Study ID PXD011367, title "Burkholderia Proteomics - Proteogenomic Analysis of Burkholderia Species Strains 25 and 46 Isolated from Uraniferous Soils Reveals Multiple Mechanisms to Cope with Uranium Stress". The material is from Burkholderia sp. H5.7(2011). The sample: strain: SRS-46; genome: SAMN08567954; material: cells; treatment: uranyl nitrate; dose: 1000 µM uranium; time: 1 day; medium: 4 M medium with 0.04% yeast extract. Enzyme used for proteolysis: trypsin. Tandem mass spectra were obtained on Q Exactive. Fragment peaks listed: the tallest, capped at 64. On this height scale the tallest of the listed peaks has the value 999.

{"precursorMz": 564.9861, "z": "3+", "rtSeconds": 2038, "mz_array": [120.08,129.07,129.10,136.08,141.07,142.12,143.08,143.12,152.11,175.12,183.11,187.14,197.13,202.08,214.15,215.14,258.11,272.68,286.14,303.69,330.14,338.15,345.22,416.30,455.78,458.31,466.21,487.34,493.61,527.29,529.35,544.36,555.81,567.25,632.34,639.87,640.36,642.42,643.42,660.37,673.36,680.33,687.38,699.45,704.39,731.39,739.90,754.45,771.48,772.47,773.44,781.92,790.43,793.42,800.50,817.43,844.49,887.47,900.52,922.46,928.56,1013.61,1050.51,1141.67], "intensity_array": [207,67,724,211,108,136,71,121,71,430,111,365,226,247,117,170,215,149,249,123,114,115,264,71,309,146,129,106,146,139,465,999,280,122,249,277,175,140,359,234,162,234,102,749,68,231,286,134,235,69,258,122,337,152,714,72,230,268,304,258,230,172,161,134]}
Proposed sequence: LTAEHQIEQVGAKLR
Probability correct: 0.99
Modified residues: none | Chemical formula: C73H125N23O23 | Error: +2.7 ppm | Bond coverage: 13 of 14 | Stretches of unproven order: K13-L14
Peak annotations:
| m/z | ion |
|---|---|
| 175.12 | y1 |
| 416.30 | y3 |
| 487.34 | y4 |
| 544.36 | y5 |
| 272.68 | y5 2+ |
| 643.42 | y6 |
| 771.48 | y7 |
| 900.52 | y8 |
| 1013.61 | y9 |
| 1141.67 | y10 |
| 639.87 | y11 2+ |
| 704.39 | y12 2+ |
| 739.90 | y13 2+ |
| 493.61 | y13 3+ |
| 790.43 | y14 2+ |
| 527.29 | y14 3+ |
| 215.14 | b2 |
| 680.33 | b6 |
| 793.42 | b7 |
| 922.46 | b8 |
| 1050.51 | b9 |
| 754.45 | y7-NH3 |
| 731.39 | y13-NH3 2+ |
| 781.92 | y14-NH3 2+ |
| 197.13 | b2-H2O |
| 187.14 | a2 |
| 129.07 | int GA |
| 258.11 | int EQ |
| 338.15 | int AEH |
| 466.21 | int AEHQ |
Probably co-isolated: SNQTGIAIGLR [z=2] - b2 202.08, b3 330.14, y3 345.22, y4 458.31, y5 529.35, y6 642.42, y7 699.45, y8 800.50, y9 928.56